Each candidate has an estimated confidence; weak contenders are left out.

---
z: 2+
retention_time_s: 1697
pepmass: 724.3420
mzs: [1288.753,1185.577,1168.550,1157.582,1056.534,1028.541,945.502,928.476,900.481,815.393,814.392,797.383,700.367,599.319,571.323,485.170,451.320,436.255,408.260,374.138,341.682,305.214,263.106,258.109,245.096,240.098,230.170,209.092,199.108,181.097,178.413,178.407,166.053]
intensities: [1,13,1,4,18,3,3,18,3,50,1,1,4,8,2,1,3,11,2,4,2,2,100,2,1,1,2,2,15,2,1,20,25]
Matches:
  [+304.2071]-MYTDIQEPM[+15.9949], 0.99
Modified residues: a TMTpro tag on the N-terminus and oxidation on M9
Molecular formula: C56[13C]7H99N11[15N]2O21S2
Calculated mass: 1446.6695 Da
Matched intensity: 88%
Peak assignments:
ion	m/z
y1	166.053
y2	263.106
b1	436.255
b2	599.319
b3	700.367
b4	815.393
b5	928.476
b6	1056.534
b7	1185.577
y2-CH4SO	199.108
y2-H2O	245.096
y3-H2O	374.138
b4-H2O	797.383
b7-NH3	1168.550
a1	408.260
a2	571.323
a5	900.481
a6	1028.541
a7	1157.582
int. QE-H2O	240.098
int. QE	258.109
whole tag	305.214

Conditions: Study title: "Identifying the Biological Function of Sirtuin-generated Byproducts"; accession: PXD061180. Taxonomy: Homo sapiens. Protease for the digest: trypsin. Spectra were acquired by HCD fragmentation; the instrument was Orbitrap Fusion Lumos.